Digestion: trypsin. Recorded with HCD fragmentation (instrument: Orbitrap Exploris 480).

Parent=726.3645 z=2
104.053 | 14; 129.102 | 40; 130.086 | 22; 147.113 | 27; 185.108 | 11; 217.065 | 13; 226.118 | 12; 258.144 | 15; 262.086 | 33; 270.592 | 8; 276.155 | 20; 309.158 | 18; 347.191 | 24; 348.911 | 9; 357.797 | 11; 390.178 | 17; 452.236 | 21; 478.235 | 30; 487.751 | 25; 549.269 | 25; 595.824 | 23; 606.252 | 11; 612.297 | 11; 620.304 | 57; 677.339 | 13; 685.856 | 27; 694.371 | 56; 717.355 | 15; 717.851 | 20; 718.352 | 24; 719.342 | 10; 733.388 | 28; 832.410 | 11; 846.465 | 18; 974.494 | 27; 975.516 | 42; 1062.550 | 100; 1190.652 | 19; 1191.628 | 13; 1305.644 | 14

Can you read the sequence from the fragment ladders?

The 2+ precursor at m/z 726.3645 corresponds to a neutral mass of 1450.714 Da.

y series | from C-terminus | start H2O + H+ (19.018):
y1 147.113: +128.095 = K
y2 276.155: +129.042 = E
y3 347.191: +71.036 = A
y4 478.235: +131.044 = M
y5 549.269: +71.034 = A
y6 620.304: +71.035 = A
y7 733.388: +113.084 = L/I
y8 846.465: +113.077 = L/I
y9 975.516: +129.051 = E
y10 1062.550: +87.034 = S
y11 1190.652: +128.102 = K
Last y -> MH+ (whole peptide): 261.07 = perhaps M(+15.99) + N (order unknown)

With a proton (1.007) as the starting point, the b ladder from the N-terminus reads:
b2 262.086: +261.079 = perhaps M(+15.99) + N (order unknown)
b3 390.178: +128.092 = K
b5 606.252: +216.074 = perhaps C + L/I, or D + T, or E + S (order unknown)
b6 719.342: +113.090 = L/I
b7 832.410: +113.068 = L/I
b9 974.494: +142.084 = tentatively A + A

Combined: (261.079 Da)KSELLAAMAEK. These steps give only the mass of each gap. Any L could be I.

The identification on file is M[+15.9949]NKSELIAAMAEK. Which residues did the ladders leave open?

261.079 = M[+15.9949]N (calculated 261.078)
Total: 1450.716 Da calculated, 1450.714 Da from the precursor.

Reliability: 0.99
Identified fragments:
1062.550 → y10+
620.304 → y6+
975.516 → y9+
129.102 → y1-H2O+
262.086 → b2+
478.235 → y4+
733.388 → y7+
974.494 → b9+
147.113 → y1+
487.751 → b9++
549.269 → y5+
347.191 → y3+
718.352 → prec-NH3++ M+1
595.824 → y11++
130.086 → y1-NH3+
452.236 → b8++
717.851 → prec-NH3++
276.155 → y2+
1190.652 → y11+
846.465 → y8+
390.178 → b3+
717.355 → prec-H2O++
258.144 → y2-H2O+
104.053 → M immonium
832.410 → b7+
606.252 → b5+
719.342 → b6+